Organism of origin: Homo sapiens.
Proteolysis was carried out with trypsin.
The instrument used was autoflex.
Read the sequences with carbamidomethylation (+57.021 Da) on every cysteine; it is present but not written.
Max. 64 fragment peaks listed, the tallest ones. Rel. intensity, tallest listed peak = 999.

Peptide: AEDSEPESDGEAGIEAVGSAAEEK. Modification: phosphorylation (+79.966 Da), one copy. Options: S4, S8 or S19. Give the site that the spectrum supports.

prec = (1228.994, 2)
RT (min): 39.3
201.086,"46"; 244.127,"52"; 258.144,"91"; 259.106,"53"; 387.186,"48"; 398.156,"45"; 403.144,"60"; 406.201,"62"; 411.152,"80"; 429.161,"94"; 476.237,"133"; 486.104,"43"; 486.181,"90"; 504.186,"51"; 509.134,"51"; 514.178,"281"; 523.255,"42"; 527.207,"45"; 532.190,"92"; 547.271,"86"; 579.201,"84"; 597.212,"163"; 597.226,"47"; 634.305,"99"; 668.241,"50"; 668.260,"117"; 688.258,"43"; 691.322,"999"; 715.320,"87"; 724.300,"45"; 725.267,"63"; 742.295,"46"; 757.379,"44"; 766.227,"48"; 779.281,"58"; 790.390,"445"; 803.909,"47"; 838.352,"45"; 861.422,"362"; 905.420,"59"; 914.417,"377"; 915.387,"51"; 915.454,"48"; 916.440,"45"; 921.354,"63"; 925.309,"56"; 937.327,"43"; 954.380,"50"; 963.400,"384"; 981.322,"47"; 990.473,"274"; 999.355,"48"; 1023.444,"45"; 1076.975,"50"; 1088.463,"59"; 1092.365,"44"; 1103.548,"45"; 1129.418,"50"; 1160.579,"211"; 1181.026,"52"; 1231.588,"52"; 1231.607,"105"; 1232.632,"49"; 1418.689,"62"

The site is S8: AEDSEPES(+79.97)DGEAGIEAVGSAAEEK. b4 at 403.144, b5 at 532.190 and y19++ at 963.400 can be explained by S8 but not by S4. y7 at 691.322, y8 at 790.390 and y9 at 861.422 can be matched with the modification on S8, but not with it on S19.

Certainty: secure, 99%
Marked peaks: 476.24 is y4 | 547.27 is y5 | 634.31 is y6 | 691.32 is y7 | 790.39 is y8 | 861.42 is y9 | 990.47 is y10 | 1103.55 is y11 | 1160.58 is y12 | 1231.61 is y13 | 963.40 is y19++ | 201.09 is b2 | 403.14 is b4 | 532.19 is b5 | 258.14 is y2-H2O | 387.19 is y3-H2O | 914.42 is y19-H3PO4++ | 954.38 is y19-H2O++ | 514.18 is b5-H2O | 999.36 is b10-H3PO4 | 244.13 is VGS internal | 429.16 is DSEP internal